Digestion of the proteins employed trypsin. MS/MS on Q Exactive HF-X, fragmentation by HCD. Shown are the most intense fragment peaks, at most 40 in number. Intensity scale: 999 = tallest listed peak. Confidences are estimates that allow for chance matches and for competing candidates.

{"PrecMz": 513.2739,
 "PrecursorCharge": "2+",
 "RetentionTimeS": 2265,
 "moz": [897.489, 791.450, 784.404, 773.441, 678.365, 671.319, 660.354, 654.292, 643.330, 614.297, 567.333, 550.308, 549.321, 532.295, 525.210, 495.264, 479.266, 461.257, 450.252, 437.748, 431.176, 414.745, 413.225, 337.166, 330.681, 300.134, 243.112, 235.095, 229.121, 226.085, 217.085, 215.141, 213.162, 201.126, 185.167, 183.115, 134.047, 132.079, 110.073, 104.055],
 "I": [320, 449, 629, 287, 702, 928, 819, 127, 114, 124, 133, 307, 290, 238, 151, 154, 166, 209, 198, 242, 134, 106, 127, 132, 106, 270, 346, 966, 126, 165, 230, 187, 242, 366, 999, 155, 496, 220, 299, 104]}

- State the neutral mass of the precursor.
  With 1.00728 as the proton mass, (m/z − 1.00728) × 2 = 1024.533 Da.

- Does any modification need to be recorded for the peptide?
  Nope.

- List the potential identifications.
  #1 EVLHAQLTD (secure, 99%)

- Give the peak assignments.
  110.073: immonium H; 134.047: y(1); 201.126: a(2); 215.141: internal LT; 217.085: y(2)-H2O; 229.121: b(2); 235.095: y(2); 330.681: b(6)-H2O^2+; 337.166: internal HAQ; 437.748: b(8)-H2O^2+; 450.252: internal LHAQ; 461.257: b(4)-H2O; 479.266: b(4); 532.295: b(5)-H2O; 550.308: b(5); 660.354: b(6)-H2O; 678.365: b(6); 773.441: b(7)-H2O; 791.450: b(7)
Apparently also in the isolation window: LVNQGMILGSNHEK [z=3] - 213.162: b(2); 614.297: y(5); 643.330: b(6); 671.319: y(6); 784.404: y(7); 897.489: y(8)